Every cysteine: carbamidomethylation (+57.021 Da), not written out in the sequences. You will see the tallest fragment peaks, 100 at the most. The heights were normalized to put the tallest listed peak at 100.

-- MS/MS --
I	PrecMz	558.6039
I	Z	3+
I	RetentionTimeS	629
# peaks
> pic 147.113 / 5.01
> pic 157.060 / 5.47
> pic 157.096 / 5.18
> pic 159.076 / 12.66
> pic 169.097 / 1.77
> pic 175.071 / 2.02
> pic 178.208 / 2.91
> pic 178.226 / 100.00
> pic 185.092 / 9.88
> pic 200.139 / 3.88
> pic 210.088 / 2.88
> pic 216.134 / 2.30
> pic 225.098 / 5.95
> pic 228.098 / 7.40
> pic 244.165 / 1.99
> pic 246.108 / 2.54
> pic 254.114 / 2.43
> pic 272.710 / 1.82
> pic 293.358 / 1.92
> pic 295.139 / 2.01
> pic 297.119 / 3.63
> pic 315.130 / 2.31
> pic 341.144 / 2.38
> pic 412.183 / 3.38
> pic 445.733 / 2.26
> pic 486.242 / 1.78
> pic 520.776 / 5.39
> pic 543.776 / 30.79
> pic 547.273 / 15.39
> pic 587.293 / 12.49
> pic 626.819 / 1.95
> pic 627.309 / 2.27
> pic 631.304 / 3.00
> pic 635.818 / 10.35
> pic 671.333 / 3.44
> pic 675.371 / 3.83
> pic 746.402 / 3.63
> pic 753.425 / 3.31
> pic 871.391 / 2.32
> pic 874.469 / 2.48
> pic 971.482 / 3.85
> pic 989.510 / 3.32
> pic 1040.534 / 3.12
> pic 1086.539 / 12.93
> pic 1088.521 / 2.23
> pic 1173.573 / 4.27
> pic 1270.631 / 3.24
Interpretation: SASSAPSPS[Formyl]QAKPSSEK - fairly high, 90%
Molecular formula: C68H112N20O29
Calculated monoisotopic mass: 1672.7904 Da
Error: -0.3 ppm
Precursor neutral mass: 1672.790 Da
Order taken from the database: S1-A2, P8-S9, P13-E16
Annotated peaks: y1 (147.113), internal SS-18 (157.060), internal PS-28 (157.096), b2 (159.076), internal AP (169.097), internal SS (175.071), internal PS (185.092), internal AK (200.139), b3-18 (228.098), b3 (246.108), b4-18 (315.130), internal PS[Formyl]Q (341.144), internal PS[Formyl]QA (412.183), y9-18^2 (486.242), y10^2 (543.776), y5 (547.273), y11^2 (587.293), y12-18^2 (626.819), y12-17^2 (627.309), y12^2 (635.818), y13^2 (671.333), y6 (675.371), y7 (746.402), y8 (874.469), y9-18 (971.482), y10 (1086.539), y11 (1173.573), y12 (1270.631)

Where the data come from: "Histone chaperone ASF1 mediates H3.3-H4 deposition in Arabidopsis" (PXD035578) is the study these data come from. Taxonomy: Arabidopsis thaliana. The study asks whether the Arabidopsis histone chaperone ASF1 works with the HIRA (H3.3) or CAF-1 (H3.1) deposition pathway. Immunoprecipitation-mass spectrometry of tagged ASF1A and ASF1B from inflorescences identified interacting proteins, alongside genetic, chromatin and transcriptomic analyses of asf1 mutants. Sample conditions: strain: Col-0; method: IP-MS, 140 min gradient, Orbitrap. Digestion: trypsin. Acquired with HCD fragmentation.